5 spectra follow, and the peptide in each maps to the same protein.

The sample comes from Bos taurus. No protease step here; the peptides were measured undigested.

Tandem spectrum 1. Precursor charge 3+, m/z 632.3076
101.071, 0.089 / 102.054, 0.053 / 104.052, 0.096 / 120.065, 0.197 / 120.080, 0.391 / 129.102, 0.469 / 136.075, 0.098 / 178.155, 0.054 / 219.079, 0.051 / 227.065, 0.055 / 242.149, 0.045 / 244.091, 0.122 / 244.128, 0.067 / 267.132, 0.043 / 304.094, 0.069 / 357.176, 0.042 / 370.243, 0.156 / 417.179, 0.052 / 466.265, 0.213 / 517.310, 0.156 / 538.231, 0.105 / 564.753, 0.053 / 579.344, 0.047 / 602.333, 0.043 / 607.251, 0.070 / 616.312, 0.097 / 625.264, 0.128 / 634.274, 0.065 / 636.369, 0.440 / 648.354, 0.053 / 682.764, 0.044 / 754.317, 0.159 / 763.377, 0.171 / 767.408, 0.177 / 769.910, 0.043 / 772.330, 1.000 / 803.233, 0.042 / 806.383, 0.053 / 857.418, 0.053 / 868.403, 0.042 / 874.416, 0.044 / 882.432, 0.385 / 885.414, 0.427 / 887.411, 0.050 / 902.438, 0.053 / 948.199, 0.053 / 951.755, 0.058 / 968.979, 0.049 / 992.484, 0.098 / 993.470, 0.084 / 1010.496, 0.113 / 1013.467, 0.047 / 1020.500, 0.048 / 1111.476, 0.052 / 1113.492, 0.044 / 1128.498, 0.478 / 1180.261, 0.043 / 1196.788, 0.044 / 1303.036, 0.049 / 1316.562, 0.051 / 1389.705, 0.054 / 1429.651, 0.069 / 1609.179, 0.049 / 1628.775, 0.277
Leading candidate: KDMYSFLQDMGLKAFT (99%)
Peak annotations: y1 at 120.065, y2 at 267.132, y4 at 466.265, y5 at 579.344, y6 at 636.369, y7 at 767.408, y8 at 882.432, y9 at 1010.496, b2 at 244.128, b4 at 538.231, b5 at 625.264, b6 at 772.330, b7 at 885.414, b8 at 1013.467, b9 at 1128.498, b9^2+ at 564.753, b11 at 1316.562, b12 at 1429.651, b14 at 1628.775, y1-H2O at 102.054, y9-H2O at 992.484, y9-NH3 at 993.470, b5-H2O at 607.251, b6-H2O at 754.317, b9-NH3 at 1111.476, b14-NH3^2+ at 806.383, a7 at 857.418, int(LQ) at 242.149, int(QD) at 244.091, int(DMG) at 304.094, int(LQD) at 357.176, int(GLKA) at 370.243, int(DMGL) at 417.179, immonium Q at 101.071, immonium M at 104.052, immonium F at 120.080, immonium Y at 136.075

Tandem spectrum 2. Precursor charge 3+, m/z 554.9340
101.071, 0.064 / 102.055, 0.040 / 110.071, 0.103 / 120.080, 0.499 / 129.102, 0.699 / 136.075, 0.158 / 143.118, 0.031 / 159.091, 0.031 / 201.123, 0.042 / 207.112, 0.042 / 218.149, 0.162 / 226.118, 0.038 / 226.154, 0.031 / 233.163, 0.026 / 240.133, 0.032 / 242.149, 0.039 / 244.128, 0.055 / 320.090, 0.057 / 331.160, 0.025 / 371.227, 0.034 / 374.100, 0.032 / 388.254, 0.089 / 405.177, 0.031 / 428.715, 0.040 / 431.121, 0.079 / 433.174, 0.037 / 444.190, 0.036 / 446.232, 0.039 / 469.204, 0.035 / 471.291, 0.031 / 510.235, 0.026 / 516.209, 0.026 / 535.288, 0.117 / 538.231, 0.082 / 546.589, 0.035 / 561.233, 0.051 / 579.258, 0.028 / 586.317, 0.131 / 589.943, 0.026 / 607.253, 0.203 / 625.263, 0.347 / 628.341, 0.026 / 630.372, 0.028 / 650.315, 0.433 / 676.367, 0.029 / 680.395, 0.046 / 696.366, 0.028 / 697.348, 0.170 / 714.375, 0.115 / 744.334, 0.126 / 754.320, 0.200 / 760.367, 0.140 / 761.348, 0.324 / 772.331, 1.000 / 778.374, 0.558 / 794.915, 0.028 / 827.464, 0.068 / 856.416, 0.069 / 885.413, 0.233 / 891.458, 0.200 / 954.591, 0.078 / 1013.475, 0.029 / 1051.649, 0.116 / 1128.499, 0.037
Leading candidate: KDMYSFLQDM(ox)GLKA (99%)
Peak annotations: y2 at 218.149, y4 at 388.254, y5 at 535.288, y6 at 650.315, y7 at 778.374, y8 at 891.458, y8^2+ at 446.232, b2 at 244.128, b4 at 538.231, b5 at 625.263, b6 at 772.331, b7 at 885.413, b8 at 1013.475, b9 at 1128.499, y2-NH3 at 201.123, y4-NH3 at 371.227, y5-CH4SO at 471.291, y6-CH4SO at 586.317, y7-CH4SO at 714.375, y7-H2O at 760.367, y7-NH3 at 761.348, y8-CH4SO at 827.464, b2-H2O at 226.118, b5-H2O at 607.253, b6-H2O at 754.320, a4 at 510.235, a6 at 744.334, int(LQ) at 242.149, int(DM(ox)G) at 320.090, int(DM(ox)GL) at 433.174, immonium Q at 101.071, immonium F at 120.080, immonium Y at 136.075

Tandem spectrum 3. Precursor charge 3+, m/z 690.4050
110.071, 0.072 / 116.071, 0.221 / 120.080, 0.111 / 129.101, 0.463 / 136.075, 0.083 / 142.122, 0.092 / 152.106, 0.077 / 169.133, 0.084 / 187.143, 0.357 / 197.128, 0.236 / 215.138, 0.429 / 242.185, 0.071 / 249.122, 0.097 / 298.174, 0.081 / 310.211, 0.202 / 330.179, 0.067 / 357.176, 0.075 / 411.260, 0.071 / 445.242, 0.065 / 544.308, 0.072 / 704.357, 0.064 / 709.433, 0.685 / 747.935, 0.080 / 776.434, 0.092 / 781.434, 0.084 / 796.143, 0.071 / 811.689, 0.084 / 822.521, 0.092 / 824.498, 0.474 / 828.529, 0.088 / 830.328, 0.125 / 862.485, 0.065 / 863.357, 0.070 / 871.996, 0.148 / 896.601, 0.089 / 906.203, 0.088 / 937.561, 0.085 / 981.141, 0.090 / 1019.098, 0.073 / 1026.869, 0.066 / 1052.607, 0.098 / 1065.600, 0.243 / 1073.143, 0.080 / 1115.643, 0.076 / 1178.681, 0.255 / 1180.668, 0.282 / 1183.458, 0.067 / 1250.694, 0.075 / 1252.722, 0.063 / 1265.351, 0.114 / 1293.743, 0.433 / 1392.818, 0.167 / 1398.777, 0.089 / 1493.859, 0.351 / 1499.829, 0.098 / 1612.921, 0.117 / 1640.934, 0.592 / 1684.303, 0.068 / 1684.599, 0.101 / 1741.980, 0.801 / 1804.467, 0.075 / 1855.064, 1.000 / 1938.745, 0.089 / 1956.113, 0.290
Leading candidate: LTLTFTVLQDIPVRDLKP (99%)
Peak annotations: y1 at 116.071, y7 at 824.498, y9 at 1052.607, y10 at 1180.668, y11 at 1293.743, y12 at 1392.818, y13 at 1493.859, y14 at 1640.934, y15 at 1741.980, y16 at 1855.064, y17 at 1956.113, b2 at 215.138, y6-H2O at 709.433, y15-H2O^2+ at 862.485, b2-H2O at 197.128, b3-H2O at 310.211, b4-H2O at 411.260, a2 at 187.143, int(LK) at 242.185, int(TF) at 249.122, int(LQD) at 357.176, immonium F at 120.080

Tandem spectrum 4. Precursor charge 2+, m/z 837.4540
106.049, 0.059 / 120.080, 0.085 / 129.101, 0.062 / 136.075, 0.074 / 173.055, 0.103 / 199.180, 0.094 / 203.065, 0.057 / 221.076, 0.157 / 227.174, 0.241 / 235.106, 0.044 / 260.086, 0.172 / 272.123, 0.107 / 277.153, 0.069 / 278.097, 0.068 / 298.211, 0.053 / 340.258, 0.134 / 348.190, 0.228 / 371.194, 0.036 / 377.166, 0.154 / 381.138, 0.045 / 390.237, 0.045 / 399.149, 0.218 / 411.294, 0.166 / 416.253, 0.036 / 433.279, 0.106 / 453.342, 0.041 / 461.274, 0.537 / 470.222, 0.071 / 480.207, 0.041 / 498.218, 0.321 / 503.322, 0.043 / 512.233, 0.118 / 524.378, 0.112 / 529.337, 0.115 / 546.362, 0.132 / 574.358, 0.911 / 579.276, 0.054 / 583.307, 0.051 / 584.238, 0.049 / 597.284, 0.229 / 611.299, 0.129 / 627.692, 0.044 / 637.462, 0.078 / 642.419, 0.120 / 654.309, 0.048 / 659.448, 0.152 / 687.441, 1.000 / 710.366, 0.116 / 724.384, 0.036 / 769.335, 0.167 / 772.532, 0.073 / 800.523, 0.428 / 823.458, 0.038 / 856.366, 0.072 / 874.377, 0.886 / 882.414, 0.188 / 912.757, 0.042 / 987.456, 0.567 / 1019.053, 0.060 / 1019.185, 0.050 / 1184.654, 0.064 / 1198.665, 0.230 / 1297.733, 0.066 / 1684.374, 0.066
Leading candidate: LLIYAILPDGEVVGDS (99%)
Peak annotations: y1 at 106.049, y2 at 221.076, y3 at 278.097, y4 at 377.166, y9 at 874.377, y10 at 987.456, b2 at 227.174, b3 at 340.258, b4 at 503.322, b5 at 574.358, b6 at 687.441, b7 at 800.523, b11 at 1198.665, b12 at 1297.733, y2-H2O at 203.065, y3-H2O at 260.086, y9-H2O at 856.366, a2 at 199.180, a5 at 546.362, a6 at 659.448, a7 at 772.532, int(DG) at 173.055, int(YA) at 235.106, int(VGD) at 272.123, int(IY) at 277.153, int(AIL) at 298.211, int(IYA) at 348.190, int(VVGD) at 371.194, int(LIY) at 390.237, int(PDGE) at 399.149, int(LIYA) at 461.274, int(PDGEV) at 498.218, int(PDGEVV) at 597.284, immonium Y at 136.075

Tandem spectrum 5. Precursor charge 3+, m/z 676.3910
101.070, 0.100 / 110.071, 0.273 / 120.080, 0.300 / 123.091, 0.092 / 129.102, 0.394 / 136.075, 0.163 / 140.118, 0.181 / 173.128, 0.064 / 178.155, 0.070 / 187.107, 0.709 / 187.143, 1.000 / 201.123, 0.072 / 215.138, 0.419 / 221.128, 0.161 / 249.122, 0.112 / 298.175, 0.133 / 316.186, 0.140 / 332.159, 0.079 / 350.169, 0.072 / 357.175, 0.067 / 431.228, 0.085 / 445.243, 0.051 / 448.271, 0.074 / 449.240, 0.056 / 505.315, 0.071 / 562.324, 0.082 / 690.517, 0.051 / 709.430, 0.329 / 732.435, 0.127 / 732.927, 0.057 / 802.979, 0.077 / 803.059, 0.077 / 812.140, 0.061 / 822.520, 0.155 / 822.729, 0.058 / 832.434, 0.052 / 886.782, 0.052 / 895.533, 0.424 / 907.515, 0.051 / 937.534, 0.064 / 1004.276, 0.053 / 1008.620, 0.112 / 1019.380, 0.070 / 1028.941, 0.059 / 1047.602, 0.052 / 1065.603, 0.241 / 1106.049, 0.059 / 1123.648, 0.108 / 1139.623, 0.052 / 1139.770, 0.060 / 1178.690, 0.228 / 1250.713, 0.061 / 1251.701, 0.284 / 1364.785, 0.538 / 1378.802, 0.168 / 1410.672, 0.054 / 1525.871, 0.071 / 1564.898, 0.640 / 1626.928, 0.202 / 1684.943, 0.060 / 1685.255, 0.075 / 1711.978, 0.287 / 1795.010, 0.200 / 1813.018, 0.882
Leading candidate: TLTFTVLQDIPVRDLKPA (99%)
Peak annotations: y2 at 187.107, y8 at 895.533, y8^2+ at 448.271, y9 at 1008.620, y10 at 1123.648, y10^2+ at 562.324, y11 at 1251.701, y12 at 1364.785, y13^2+ at 732.435, y14 at 1564.898, y15 at 1711.978, y16 at 1813.018, b2 at 215.138, b3 at 316.186, y16-H2O at 1795.010, b3-H2O at 298.175, b4-H2O at 445.243, a2 at 187.143, int(TV-CO) at 173.128, int(TV) at 201.123, int(TF-CO) at 221.128, int(TF) at 249.122, int(TFT-H2O) at 332.159, int(TFT) at 350.169, int(LQD) at 357.175, int(TFTV) at 449.240, int(PVRDLK) at 709.430, immonium Q at 101.070, immonium F at 120.080

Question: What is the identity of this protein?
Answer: Alpha-2-macroglobulin (A2M, Q7SIH1).